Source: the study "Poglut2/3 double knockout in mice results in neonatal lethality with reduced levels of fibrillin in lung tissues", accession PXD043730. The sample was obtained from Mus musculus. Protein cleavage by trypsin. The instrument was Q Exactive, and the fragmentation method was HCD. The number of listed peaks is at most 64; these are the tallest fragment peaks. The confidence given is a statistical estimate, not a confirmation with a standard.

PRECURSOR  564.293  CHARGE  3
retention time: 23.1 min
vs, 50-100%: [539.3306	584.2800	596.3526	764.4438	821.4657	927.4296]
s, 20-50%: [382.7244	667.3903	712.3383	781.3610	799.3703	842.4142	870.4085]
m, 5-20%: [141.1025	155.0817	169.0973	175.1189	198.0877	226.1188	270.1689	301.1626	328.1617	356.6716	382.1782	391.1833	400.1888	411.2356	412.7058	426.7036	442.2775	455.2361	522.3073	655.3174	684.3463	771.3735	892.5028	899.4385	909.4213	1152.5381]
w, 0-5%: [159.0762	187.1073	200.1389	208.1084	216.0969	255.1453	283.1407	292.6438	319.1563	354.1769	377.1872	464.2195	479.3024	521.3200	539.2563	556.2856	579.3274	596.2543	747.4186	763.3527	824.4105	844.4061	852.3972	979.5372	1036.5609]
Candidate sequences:
* RGSPGEAGSAGPAGPPGLR, probability 0.99
PTMs: none | Molecular formula: C70H115N25O24 | Backbone bonds with an ion: 13 of 18 | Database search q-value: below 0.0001 | Protein's organism: Mus musculus | Precursor neutral mass: 1689.857 Da | Residues whose order the peaks leave open: R1-S3, P4-G5, P16-L18
Ions assigned: 596.3526 [y6] | 764.4438 [y8] | 927.4296 [b11] | 539.3306 [y5] | 821.4657 [y9] | 584.2800 [b6] | 667.3903 [y7] | 781.3610 [b9-18] | 712.3383 [b8] | 382.7244 [y8^2] | 799.3703 [b9] | 842.4142 [a10] | 870.4085 [b10] | 655.3174 [b7] | 155.0817 [int. PG] | 141.1025 [int. PA-28] | 899.4385 [a11] | 226.1188 [int. AGP] | 442.2775 [y4] | 169.0973 [int. PA] | 391.1833 [b9-18^2] | 909.4213 [b11-18] | 328.1617 [b7^2] | 198.0877 [int. AGS-18] | 892.5028 [y10] | 175.1189 [y1] | 301.1626 [b3] | 411.2356 [y9^2] | 455.2361 [b5] | 270.1689 [y5^2] | 426.7036 [b10-18^2] | 356.6716 [b8^2] | 684.3463 [a8] | 771.3735 [a9] | 400.1888 [b9^2] | 522.3073 [y5-17] | 1152.5381 [b14] | 852.3972 [b10-18] | 216.0969 [int. AGS] | 464.2195 [b11^2] | 283.1407 [int. GPAG] | 1036.5609 [y12] | 579.3274 [y6-17] | 292.6438 [b6^2] | 159.0762 [int. SA] | 556.2856 [a6] | 747.4186 [y8-17] | 539.2563 [b13-18^2] | 979.5372 [y11] | 319.1563 [b7-18^2]